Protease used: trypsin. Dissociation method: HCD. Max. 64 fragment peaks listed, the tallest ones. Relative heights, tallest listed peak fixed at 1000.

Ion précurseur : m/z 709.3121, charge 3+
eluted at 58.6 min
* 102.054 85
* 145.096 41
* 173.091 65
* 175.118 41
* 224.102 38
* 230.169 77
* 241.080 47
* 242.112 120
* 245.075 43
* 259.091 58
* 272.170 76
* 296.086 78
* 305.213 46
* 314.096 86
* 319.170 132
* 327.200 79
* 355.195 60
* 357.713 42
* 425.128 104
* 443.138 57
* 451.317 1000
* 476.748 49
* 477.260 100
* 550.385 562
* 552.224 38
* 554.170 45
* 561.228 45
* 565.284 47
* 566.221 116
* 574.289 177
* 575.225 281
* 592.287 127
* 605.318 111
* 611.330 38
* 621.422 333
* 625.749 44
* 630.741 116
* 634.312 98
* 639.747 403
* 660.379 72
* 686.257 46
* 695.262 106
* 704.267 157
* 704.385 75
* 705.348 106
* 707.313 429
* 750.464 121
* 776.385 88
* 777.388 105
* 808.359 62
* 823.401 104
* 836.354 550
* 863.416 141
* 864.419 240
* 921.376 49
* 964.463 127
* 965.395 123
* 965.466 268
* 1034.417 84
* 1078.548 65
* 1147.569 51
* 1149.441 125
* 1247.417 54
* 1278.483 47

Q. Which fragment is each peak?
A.
m/z 451.317: y1
m/z 550.385: y2
m/z 621.422: y3
m/z 750.464: y4
m/z 477.260: b2
m/z 592.287: b3
m/z 707.313: b4
m/z 836.354: b5
m/z 965.395: b6
m/z 1247.417: b8
m/z 1034.417: b7-H3PO4
m/z 1149.441: b8-H3PO4
m/z 1278.483: b9-H3PO4
m/z 808.359: a5
m/z 241.080: internal EE-H2O
m/z 245.075: internal DE
m/z 259.091: internal EE
m/z 102.054: imm E
m/z 305.213: tag ion

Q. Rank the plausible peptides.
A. (tmtpro)-GDDDEES(ph)DEEAVK(tmtpro)
Estimated probability: 99%
Lower-ranked matches: none in contention

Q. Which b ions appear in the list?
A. b2, b3, b4, b5, b6 and b8.

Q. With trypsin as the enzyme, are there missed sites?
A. Count: 0.

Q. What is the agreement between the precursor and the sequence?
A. We calculate m/z 709.3150, so the error is -4.2 ppm.